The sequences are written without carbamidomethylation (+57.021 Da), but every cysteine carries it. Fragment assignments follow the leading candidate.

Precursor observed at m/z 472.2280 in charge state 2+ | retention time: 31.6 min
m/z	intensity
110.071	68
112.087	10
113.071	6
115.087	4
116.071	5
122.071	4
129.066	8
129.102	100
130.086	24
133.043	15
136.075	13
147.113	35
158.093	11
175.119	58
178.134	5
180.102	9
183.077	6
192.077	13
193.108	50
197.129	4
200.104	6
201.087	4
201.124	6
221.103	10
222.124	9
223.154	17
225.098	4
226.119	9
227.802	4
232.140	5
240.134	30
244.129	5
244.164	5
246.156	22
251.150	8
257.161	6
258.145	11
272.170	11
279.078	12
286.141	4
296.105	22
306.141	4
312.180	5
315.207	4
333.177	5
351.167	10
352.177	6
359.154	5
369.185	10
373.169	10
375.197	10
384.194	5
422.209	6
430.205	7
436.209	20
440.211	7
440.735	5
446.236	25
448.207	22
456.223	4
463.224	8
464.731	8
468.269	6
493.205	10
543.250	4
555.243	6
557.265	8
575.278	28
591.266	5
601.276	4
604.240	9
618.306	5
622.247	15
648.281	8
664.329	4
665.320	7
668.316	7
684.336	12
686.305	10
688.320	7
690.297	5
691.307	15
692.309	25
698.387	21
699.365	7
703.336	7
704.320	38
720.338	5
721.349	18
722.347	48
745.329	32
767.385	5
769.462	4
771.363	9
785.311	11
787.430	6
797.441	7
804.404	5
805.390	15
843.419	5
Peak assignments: 175.119: y1 +R | 246.156: y2 +A | 375.197: y3 +E | 446.236: y4 +A | 575.278: y5 +E | 704.320: y6 +E | 240.134: b2 +[Gln->pyro-Glu]-QK | 158.093: y1-NH3 | 557.265: y5-H2O | 686.305: y6-H2O | 222.124: b2-H2O | 351.167: b3-H2O | 463.224: prec-H2O(2+) | 112.087: imm(R-NH3)
Best candidate: [Gln->pyro-Glu]-QKEEAEAR
Match probability: 99%
Mods: cyclisation to pyroglutamate on the N-terminus
Precursor mass error: +0.8 ppm
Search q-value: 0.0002
From protein: MAP7 domain-containing protein 1 (Map7d1, A2AJI0)
Measured neutral mass: 942.441 Da
Order taken from the database: Q1-K2
Likely interfering peptide: CYECGEK [z=2] - 147.113: y1 | 333.177: y3 | 493.205: y4 | 622.247: y5 | 785.311: y6

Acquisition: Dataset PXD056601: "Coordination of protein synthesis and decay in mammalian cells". In terms of species, the sample is from Mus musculus. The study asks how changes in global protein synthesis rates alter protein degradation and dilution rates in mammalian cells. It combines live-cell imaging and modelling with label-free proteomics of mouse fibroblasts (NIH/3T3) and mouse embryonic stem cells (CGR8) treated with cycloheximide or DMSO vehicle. Cleaved with trypsin. Fragmentation by HCD; spectra measured on Orbitrap Exploris 480.